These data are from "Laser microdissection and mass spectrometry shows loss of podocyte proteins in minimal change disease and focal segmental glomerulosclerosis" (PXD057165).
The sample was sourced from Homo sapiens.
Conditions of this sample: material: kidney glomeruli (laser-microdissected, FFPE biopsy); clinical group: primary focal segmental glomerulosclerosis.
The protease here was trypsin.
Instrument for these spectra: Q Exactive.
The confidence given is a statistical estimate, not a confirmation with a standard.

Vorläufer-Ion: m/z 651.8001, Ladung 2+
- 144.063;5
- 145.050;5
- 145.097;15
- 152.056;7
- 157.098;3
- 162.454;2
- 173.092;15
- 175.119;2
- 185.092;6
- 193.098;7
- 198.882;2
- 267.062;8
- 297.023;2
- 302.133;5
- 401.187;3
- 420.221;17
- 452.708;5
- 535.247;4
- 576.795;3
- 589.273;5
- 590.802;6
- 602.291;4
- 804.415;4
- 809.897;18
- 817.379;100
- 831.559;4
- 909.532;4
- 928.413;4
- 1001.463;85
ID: TAEPSPGQDGTSR 0.99
Modifications: none
Chemical formula: C51H83N17O23
Calculated mass: 1301.5848 Da
Mass error: +0.7 ppm
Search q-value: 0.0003
Taxon: Homo sapiens
Residues whose order the peaks leave open: T1-A2, P6-Q8, G10-S12
Fragment matches:
y8: 817.379
y10: 1001.463
y4: 420.221
a2: 145.097
b2: 173.092
internal PS: 185.092
b3: 302.133
y9++: 452.708
y5: 535.247
internal PS-CO: 157.098
y1: 175.119